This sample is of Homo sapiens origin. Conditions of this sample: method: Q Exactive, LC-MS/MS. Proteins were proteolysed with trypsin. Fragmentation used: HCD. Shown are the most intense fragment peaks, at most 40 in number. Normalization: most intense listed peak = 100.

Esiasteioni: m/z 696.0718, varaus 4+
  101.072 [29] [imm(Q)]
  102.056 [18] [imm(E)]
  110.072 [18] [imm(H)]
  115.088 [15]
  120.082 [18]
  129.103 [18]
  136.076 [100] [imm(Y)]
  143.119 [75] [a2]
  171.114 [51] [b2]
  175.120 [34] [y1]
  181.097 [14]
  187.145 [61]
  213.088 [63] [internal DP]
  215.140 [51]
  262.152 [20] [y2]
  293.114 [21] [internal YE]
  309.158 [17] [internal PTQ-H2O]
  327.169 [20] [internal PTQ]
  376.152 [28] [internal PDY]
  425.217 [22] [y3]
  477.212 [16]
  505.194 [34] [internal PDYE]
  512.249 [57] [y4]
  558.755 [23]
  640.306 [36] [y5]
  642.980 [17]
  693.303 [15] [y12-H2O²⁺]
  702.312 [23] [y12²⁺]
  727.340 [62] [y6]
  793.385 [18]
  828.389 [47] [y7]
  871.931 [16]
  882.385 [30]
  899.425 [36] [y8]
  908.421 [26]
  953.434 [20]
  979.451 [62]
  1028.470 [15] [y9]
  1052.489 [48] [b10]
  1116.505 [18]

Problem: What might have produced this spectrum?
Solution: AVAQLHGMEDPTQPDYEATSQSYSR [very strong]

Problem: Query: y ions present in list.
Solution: y1, y2, y3, y4, y5, y6, y7, y8, y9 and y12.